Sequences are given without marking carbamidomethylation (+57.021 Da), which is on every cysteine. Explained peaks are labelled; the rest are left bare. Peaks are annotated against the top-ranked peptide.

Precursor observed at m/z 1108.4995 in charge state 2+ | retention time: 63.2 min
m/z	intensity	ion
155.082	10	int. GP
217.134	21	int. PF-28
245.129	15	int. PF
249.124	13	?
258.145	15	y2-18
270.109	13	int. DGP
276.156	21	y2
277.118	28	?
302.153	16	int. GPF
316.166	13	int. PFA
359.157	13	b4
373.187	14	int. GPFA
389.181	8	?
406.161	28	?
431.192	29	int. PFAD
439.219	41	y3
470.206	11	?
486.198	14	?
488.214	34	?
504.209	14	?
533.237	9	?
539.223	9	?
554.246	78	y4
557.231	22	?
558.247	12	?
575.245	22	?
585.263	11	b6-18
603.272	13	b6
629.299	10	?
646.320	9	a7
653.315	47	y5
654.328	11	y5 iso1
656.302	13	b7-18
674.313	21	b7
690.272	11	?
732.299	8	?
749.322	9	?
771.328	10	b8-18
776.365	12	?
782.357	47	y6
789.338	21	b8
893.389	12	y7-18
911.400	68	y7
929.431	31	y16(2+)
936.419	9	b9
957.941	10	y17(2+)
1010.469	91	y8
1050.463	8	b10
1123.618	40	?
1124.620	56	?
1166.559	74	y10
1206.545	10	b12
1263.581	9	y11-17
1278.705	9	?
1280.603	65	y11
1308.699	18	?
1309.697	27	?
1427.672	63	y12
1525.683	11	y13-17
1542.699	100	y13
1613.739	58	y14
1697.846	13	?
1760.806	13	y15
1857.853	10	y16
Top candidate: VSDGPFADFNGVVEEVDYEK
Est. probability: 90%
Mods: none; Elemental formula: C99H142N22O36; Calculated monoisotopic mass: 2214.9957 Da; Precursor mass error: -5.1 ppm; Bond coverage: 15 of 19

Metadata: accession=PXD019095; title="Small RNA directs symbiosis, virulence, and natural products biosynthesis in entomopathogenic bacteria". Organism: Photorhabdus laumondii. Proteins were subjected to digestion with trypsin. MS/MS acquired on Q Exactive.